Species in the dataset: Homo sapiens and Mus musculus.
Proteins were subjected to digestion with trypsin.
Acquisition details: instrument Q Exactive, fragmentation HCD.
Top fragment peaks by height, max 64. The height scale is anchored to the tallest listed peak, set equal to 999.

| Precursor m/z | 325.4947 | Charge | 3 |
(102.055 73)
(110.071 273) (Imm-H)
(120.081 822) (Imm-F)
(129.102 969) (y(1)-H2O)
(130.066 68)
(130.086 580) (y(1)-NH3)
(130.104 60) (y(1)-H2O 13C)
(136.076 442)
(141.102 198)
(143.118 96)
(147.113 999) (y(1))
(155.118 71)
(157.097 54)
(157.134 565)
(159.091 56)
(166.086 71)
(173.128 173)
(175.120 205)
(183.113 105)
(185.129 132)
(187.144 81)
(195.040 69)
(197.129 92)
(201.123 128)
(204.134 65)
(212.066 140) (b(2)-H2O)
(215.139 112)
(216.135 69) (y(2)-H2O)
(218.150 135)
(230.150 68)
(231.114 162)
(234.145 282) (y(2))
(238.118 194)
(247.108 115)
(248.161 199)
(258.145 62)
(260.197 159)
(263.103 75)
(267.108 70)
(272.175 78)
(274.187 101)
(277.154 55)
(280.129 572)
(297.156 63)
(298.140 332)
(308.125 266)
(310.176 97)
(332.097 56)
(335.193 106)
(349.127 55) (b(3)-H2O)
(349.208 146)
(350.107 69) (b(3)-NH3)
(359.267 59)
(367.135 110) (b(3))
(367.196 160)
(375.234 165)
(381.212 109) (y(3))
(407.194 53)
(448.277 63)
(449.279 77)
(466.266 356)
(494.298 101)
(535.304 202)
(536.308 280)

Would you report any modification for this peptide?
No, there is none to report.

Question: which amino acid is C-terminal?
K (lysine).

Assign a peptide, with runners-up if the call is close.
DNHLNFSK (confidence 95%)

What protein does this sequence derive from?
Intersectin-2 (ITSN2, Q9NZM3, Homo sapiens), residues 914 to 921.

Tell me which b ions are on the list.
b3.

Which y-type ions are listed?
y1, y2 and y3.

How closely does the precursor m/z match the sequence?
Using the theoretical m/z of 325.4945, one obtains an error of +0.5 ppm.